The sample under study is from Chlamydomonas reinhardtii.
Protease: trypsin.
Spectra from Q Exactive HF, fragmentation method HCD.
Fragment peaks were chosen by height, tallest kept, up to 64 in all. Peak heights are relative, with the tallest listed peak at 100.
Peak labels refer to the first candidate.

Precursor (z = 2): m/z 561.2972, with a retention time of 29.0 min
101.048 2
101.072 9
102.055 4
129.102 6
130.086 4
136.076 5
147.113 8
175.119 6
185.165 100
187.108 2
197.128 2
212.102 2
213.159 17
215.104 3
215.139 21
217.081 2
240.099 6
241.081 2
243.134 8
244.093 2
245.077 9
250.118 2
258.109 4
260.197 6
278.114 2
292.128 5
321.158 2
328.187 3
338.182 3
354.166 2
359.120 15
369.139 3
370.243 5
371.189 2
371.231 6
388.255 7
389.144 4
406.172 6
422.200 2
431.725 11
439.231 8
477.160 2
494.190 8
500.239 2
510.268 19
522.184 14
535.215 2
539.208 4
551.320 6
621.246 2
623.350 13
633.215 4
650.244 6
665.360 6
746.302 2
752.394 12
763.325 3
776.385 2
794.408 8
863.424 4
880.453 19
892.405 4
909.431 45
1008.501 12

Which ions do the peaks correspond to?
101.072 [imm(Q)] | 102.055 [imm(E)] | 129.102 [y1-18] | 130.086 [y1-17] | 136.076 [imm(Y)] | 147.113 [y1] | 185.165 [a2] | 187.108 [internal VD-28] | 213.159 [b2] | 215.104 [internal VD] | 217.081 [internal DE-28] | 244.093 [internal EN] | 245.077 [internal DE] | 250.118 [internal NY-28] | 260.197 [y2] | 278.114 [internal NY] | 292.128 [internal YQ] | 328.187 [b3] | 359.120 [internal DEN] | 370.243 [y3-18] | 371.231 [y3-17] | 388.255 [y3] | 406.172 [internal NYQ] | 522.184 [internal DENY] | 535.215 [internal ENYQ] | 551.320 [y4] | 665.360 [y5] | 776.385 [y6-18] | 794.408 [y6] | 892.405 [y7-17] | 909.431 [y7] | 1008.501 [y8]

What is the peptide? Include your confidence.
IVDENYQIK, probability 0.99
Probable co-eluting peptide: LEQEIATYR, 2+, precursor 561.79. Ions: 175.119 [y1] | 243.134 [b2] | 338.182 [y2] | 439.231 [y3] | 500.239 [b4] | 510.268 [y4] | 623.350 [y5] | 752.394 [y6] | 880.453 [y7]